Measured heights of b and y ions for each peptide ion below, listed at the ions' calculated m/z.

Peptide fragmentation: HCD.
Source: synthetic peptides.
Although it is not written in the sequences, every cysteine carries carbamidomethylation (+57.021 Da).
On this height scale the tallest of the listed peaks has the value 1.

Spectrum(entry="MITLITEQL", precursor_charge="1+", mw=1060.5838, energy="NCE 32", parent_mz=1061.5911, ms2={132.102: (0.01, "y1"), 245.132: (0.35, "b2"), 260.160: (0.18, "y2"), 346.180: (1.00, "b3"), 389.203: (0.03, "y3"), 459.264: (0.75, "b4"), 490.251: (0.05, "y4"), 572.348: (0.15, "b5"), 603.335: (0.04, "y5"), 673.395: (0.09, "b6"), 802.438: (0.03, "b7")})

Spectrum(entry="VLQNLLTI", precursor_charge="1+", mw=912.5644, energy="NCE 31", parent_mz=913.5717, ms2={213.160: (0.28, "b2"), 233.150: (0.09, "y2"), 341.218: (0.95, "b3"), 455.261: (0.59, "b4"), 568.345: (1.00, "b5"), 681.429: (0.14, "b6"), 782.477: (0.06, "b7")})

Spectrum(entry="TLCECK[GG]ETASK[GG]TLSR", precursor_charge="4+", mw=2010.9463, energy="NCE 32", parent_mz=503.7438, ms2={175.119: (0.16, "y1"), 215.139: (0.37, "b2"), 262.151: (0.39, "y2"), 359.714: (0.09, "y5++"), 375.170: (0.05, "b3"), 375.235: (0.48, "y3"), 403.230: (0.20, "y6++"), 438.749: (0.07, "y7++"), 476.283: (1.00, "y4"), 489.272: (0.08, "y8++"), 599.945: (0.10, "y13+++"), 718.421: (0.20, "y5"), 754.878: (0.08, "y11++"), 805.453: (0.40, "y6"), 819.399: (0.04, "y12++"), 876.490: (0.22, "y7"), 977.537: (0.12, "y8"), 1106.580: (0.05, "y9")})

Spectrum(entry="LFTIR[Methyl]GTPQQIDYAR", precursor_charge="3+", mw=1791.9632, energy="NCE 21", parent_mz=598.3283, ms2={246.156: (0.01, "y2"), 261.160: (0.24, "b2"), 319.169: (0.02, "y5++"), 362.207: (0.02, "b3"), 383.198: (0.06, "y6++"), 402.242: (0.07, "b7++"), 409.219: (0.08, "y3"), 450.769: (0.01, "b8++"), 495.754: (0.54, "y8++"), 514.798: (0.21, "b9++"), 524.246: (0.40, "y4"), 578.827: (0.45, "b10++"), 635.369: (0.16, "b11++"), 637.330: (0.45, "y5"), 645.408: (0.02, "b5"), 659.847: (0.05, "y11++"), 692.883: (0.02, "b12++"), 716.389: (0.08, "y12++"), 765.389: (0.34, "y6"), 766.913: (1.00, "y13++"), 803.477: (0.37, "b7"), 840.447: (0.18, "y14++"), 893.448: (0.02, "y7"), 990.500: (0.09, "y8"), 1028.589: (0.08, "b9"), 1156.647: (0.03, "b10")})

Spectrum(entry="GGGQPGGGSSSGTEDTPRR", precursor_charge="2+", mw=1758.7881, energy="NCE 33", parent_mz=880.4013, ms2={115.050: (0.01, "b2"), 172.072: (0.05, "b3"), 175.119: (0.28, "y1"), 300.130: (0.12, "b4"), 397.183: (0.02, "b5"), 428.273: (0.09, "y3"), 511.226: (0.03, "b7"), 529.320: (1.00, "y4"), 553.265: (0.01, "y10++"), 568.247: (0.03, "b8"), 625.292: (0.04, "y12++"), 644.347: (0.10, "y5"), 653.803: (0.05, "y13++"), 655.279: (0.04, "b9"), 682.313: (0.01, "y14++"), 730.840: (0.78, "y15++"), 742.311: (0.03, "b10"), 794.869: (0.03, "y16++"), 823.380: (0.10, "y17++"), 829.344: (0.03, "b11"), 851.891: (0.02, "y18++"), 931.459: (0.03, "y8"), 1018.491: (0.03, "y9"), 1105.523: (0.01, "y10"), 1116.455: (0.03, "b14"), 1231.482: (0.25, "b15"), 1332.530: (0.01, "b16"), 1460.672: (0.04, "y15"), 1585.684: (0.04, "b18")})

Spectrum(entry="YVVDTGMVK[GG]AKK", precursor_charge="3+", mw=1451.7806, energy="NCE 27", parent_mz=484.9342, ms2={147.113: (0.04, "y1"), 263.139: (0.14, "b2"), 275.208: (0.02, "y2"), 346.245: (0.02, "y3"), 438.260: (0.03, "y7++"), 488.784: (0.24, "y8++"), 546.297: (0.23, "y9++"), 588.383: (0.05, "y4"), 595.832: (1.00, "y10++"), 645.366: (0.19, "y11++"), 687.451: (0.06, "y5"), 818.492: (0.02, "y6"), 875.513: (0.05, "y7"), 976.561: (0.04, "y8"), 1091.588: (0.04, "y9")})

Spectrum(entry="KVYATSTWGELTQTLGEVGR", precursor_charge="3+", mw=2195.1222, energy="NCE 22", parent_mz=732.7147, ms2={232.140: (0.25, "y2"), 331.209: (0.25, "y3"), 460.251: (0.12, "y4"), 480.759: (0.12, "y9++"), 517.273: (1.00, "y5"), 630.357: (0.50, "y6"), 669.340: (0.25, "b12++"), 723.373: (0.25, "y13++"), 731.405: (0.62, "y7"), 783.894: (0.25, "b14++"), 859.463: (0.38, "y8"), 960.511: (0.25, "y9"), 1123.542: (0.25, "b10")})

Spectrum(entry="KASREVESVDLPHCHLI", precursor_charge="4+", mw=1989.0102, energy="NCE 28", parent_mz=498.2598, ms2={132.102: (0.42, "y1"), 245.186: (0.32, "y2"), 336.195: (0.03, "b6++"), 340.171: (0.11, "y5++"), 382.245: (0.05, "y3"), 388.697: (0.50, "y6++"), 400.717: (0.11, "b7++"), 444.233: (0.11, "b8++"), 445.239: (0.47, "y7++"), 483.588: (0.05, "b13+++"), 493.767: (0.32, "b9++"), 502.753: (0.05, "y8++"), 536.931: (0.08, "b14+++"), 542.276: (0.18, "y4"), 551.280: (1.00, "b10++"), 552.287: (0.24, "y9++"), 582.618: (1.00, "b15+++"), 597.633: (0.16, "y15+++"), 607.822: (0.24, "b11++"), 620.312: (0.16, "b16+++"), 621.312: (0.92, "y16+++"), 679.334: (0.18, "y5"), 724.878: (0.05, "b13++"), 776.387: (0.26, "y6"), 804.894: (0.16, "b14++"), 873.423: (0.11, "b15++"), 1101.553: (0.05, "b10")})